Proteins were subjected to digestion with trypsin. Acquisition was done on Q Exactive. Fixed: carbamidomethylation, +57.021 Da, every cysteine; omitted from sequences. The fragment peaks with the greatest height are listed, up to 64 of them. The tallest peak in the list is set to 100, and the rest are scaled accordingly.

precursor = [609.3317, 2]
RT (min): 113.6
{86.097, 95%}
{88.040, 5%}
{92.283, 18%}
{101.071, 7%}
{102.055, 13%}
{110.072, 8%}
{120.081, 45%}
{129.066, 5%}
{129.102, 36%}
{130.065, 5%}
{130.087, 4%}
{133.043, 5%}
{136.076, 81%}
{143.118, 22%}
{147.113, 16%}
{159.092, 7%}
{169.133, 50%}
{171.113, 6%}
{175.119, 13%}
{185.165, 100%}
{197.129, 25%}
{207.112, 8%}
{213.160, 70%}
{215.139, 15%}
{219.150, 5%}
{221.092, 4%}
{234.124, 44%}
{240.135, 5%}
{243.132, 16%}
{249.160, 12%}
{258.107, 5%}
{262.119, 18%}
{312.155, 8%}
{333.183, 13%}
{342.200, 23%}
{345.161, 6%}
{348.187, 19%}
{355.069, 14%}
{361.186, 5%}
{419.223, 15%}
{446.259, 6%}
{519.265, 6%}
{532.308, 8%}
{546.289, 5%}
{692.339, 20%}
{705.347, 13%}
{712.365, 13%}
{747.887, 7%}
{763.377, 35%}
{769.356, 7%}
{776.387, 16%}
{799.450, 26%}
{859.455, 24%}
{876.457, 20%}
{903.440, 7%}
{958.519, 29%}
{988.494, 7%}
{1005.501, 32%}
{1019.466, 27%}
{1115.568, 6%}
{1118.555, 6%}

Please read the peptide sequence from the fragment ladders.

Precursor at m/z 609.3317 and 2+, hence neutral mass 1216.649 Da.

The y ions, taken from the C-terminus, build up from water plus a proton (19.018):
y1 147.113: +128.095 = K
y3 348.187: +201.074 = maybe N + S; order not shown
y4 419.223: +71.036 = A
y5 532.308: +113.085 = L/I
y6 692.339: +160.031 = C(+57.02)
y7 763.377: +71.038 = A
y8 876.457: +113.080 = L/I
y9 1005.501: +129.044 = E
From the end of the y ladder to the whole peptide (MH+): 212.16 = maybe L/I + V; order not shown

b series, read from the N-terminus, starting from a proton (1.007):
b2 213.160: +212.153 = maybe L/I + V; order not shown
b3 342.200: +129.040 = E

From these steps alone: [212.153 Da]ELACLA[201.074 Da]K. L = Leu or Ile.

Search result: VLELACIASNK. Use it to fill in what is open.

212.153: VL, 212.152 by calculation
201.074: SN, 201.075 by calculation
Total: 1216.649 Da calculated, 1216.649 Da from the precursor.

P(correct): 0.99
Peak identities:
* 185.165 = a2
* 86.097 = immonium L/I
* 213.160 = b2
* 129.102 = y1-H2O
* 763.377 = y7
* 1005.501 = y9
* 342.200 = b3
* 692.339 = y6
* 876.457 = y8
* 348.187 = y3
* 147.113 = y1
* 243.132 = LE internal
* 215.139 = LE-CO internal
* 419.223 = y4
* 102.055 = immonium E
* 532.308 = y5
* 345.161 = LAC internal
* 133.043 = immonium C(cam)
* 130.087 = y1-NH3